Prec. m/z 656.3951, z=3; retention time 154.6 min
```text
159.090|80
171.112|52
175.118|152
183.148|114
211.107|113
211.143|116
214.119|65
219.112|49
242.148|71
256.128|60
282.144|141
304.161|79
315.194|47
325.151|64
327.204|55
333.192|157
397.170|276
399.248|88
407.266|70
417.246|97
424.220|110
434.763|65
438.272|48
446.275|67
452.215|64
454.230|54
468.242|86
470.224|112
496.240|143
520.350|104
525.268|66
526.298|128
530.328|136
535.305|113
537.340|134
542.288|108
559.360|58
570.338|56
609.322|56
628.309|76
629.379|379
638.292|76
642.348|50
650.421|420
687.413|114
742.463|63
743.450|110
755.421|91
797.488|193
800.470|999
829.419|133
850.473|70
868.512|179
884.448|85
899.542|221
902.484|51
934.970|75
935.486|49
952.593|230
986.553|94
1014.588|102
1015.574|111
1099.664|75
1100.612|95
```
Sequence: [Carbamidomethyl]-IKDVEILFPILPFLPR
ID confidence: 35%
Could also be: IKDVE[Carbamidomethyl]ILFPILPFLPR (confidence 30%); IKD[Carbamidomethyl]VEILFPILPFLPR (confidence 10%); IK[Carbamidomethyl]DVEILFPILPFLPR (confidence 5%)
These differ only in where the modification sits.
Annotation, assuming the first: y5 629.379, y8 952.593, b7 868.512, y1 175.118, b8 1015.574, b6 755.421, y9 1099.664, b7(2+) 434.763, y6 742.463, b1 171.112, b5 642.348, y5(2+) 315.194

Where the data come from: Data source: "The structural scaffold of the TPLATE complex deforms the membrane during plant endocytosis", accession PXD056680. Sample from Arabidopsis thaliana. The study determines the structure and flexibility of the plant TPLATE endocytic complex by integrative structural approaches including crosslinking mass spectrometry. The digest was prepared with trypsin.